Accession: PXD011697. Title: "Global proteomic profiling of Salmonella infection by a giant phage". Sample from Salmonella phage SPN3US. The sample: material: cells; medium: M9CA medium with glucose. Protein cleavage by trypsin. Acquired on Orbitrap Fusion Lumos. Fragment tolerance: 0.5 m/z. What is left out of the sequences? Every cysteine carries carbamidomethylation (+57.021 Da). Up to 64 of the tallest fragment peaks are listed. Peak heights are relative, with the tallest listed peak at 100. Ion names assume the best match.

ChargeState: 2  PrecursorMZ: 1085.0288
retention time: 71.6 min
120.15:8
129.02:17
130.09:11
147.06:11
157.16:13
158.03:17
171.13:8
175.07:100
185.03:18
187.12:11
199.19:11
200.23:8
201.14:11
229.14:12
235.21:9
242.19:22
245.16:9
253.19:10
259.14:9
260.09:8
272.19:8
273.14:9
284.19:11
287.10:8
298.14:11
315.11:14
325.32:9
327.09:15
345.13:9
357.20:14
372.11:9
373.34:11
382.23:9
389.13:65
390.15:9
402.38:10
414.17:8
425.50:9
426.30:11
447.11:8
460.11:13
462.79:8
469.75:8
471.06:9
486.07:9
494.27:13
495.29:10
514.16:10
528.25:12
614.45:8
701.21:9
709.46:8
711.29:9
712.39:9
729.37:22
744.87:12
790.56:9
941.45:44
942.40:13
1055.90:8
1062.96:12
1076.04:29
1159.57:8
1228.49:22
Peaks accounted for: 175.07 y1 +R; 389.13 y3 +VD; 1228.49 y11; 185.03 b2 +LA; 298.14 b3 +L; 426.30 b4 +Q; 729.37 b6 +FR; 941.45 b8 +PD; 158.03 y1-NH3; 372.11 y3-NH3; 711.29 b6-H2O; 712.39 b6-NH3; 157.16 a2; 1076.04 p-H2O^2+; 120.15 imm F; 390.15 y3 13C; 942.40 b8 13C
Call: LALQFRPDNGFMSSTDVDR
Probability: 90%
Mass error: +5.1 ppm
Backbone bonds with an ion: 7 of 18
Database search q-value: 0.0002
From protein: Putative DNA-directed RNA polymerase beta subunit 1 (SPN3US_0023, G5DEB6)
Protein positions: 476-494
Protein's organism: Salmonella phage
Neutral mass: 2168.043 Da
Stretches of unproven order: L1-A2, F5-R6, P7-D8, N9-D16, V17-D18